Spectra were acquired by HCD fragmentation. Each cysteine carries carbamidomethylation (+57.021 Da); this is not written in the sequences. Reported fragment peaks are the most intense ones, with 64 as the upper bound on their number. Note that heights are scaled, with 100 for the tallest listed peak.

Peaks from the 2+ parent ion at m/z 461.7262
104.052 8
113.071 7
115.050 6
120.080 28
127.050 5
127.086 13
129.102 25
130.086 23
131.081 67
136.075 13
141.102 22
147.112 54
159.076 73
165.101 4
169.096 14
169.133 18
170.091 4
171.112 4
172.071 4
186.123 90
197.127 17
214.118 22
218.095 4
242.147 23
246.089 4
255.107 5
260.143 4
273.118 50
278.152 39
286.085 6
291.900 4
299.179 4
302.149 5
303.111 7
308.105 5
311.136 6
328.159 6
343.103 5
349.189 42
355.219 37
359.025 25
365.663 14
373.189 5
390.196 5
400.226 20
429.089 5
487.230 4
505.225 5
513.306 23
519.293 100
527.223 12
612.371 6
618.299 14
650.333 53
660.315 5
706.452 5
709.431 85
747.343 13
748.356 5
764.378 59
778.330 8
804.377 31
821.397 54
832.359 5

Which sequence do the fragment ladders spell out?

The neutral mass calculated from the precursor m/z 461.7262 and charge 2+ is 921.438 Da.

y ladder (C-terminus first), start = water + proton (19.018):
y1 147.112: +128.094 = K
y2 278.152: +131.040 = M
y3 349.189: +71.037 = A
y5 519.293: +170.104 = possibly A + V, or G + L/I
y6 650.333: +131.040 = M
y7 764.378: +114.045 = N
y8 821.397: +57.019 = G
Mass difference, last y ion to MH+: 101.05 = T

b series, N-terminal end first, starting from the mass of a proton (1.007):
b2 159.076: +158.069 = possibly A + S, or G + T
b3 273.118: +114.042 = N

Result: TGNM[170.104]AMK, incomplete where a mass is shown.

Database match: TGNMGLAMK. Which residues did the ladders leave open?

GL accounts for the 170.104 gap (calc. 170.106).
Whole peptide: calculated 921.441 Da, measured 921.438.

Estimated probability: 99%
Matched peaks: immonium M 104.05, y1-H2O+ 129.10, y1-NH3+ 130.09, a2+ 131.08, y1+ 147.11, b2+ 159.08, int. GL 171.11, int. GN 172.07, int. NM-CO 218.10, int. GLA 242.15, int. NM 246.09, b3-H2O+ 255.11, y2-H2O+ 260.14, b3+ 273.12, y2+ 278.15, int. MGL 302.15, int. GNM 303.11, y3+ 349.19, int. MGLA 373.19, y5+ 519.29, y6+ 650.33, y7-NH3+ 747.34, y7+ 764.38, y8-NH3+ 804.38, y8+ 821.40